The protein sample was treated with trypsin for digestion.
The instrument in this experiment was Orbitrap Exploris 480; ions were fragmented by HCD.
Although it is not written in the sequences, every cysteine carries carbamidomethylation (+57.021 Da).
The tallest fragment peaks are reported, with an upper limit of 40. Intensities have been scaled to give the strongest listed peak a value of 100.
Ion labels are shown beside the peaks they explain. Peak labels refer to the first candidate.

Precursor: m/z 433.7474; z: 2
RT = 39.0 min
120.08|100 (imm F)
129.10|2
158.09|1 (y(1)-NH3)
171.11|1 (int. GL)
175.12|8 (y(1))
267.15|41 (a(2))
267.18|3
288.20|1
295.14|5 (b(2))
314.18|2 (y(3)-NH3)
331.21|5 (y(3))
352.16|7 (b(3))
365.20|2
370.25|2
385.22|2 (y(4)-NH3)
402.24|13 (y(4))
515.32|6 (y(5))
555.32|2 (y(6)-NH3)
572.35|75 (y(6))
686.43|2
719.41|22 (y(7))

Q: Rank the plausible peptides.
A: FFGLAGVR
Confidence: 0.99

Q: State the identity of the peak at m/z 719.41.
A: The peak at m/z 719.41 belongs to y(7), i.e. the last 7 residues (FGLAGVR), charge 1+.

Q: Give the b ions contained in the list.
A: b2 and b3.